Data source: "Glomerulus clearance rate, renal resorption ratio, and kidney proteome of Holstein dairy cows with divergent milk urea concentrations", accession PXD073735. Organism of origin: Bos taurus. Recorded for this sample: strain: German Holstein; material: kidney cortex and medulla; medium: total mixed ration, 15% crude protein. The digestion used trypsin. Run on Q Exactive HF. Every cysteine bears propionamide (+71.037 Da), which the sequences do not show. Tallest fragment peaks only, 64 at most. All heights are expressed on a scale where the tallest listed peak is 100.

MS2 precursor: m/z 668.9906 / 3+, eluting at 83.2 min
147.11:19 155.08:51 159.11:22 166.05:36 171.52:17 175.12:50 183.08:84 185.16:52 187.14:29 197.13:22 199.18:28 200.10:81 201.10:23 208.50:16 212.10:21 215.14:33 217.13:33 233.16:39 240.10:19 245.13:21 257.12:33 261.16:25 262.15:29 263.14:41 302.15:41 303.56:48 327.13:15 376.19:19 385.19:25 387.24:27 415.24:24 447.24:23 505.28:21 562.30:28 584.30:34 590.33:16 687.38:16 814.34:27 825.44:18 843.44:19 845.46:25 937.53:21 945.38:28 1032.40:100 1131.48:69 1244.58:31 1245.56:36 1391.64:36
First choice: AQGPFLFIVSMDDHNWK
Confidence: confident
Could also be: none
Elemental formula: C93H133N23O25S
Explained intensity: 41%
Assignments:
1032.40 → y8
183.08 → b2-NH3
200.10 → b2
1131.48 → y9
302.15 → internal GPF
1391.64 → y11
584.30 → y4
257.12 → b3
1244.58 → y10
945.38 → y7
814.34 → y6
447.24 → y3
505.28 → internal PFLF
147.11 → y1
240.10 → b3-NH3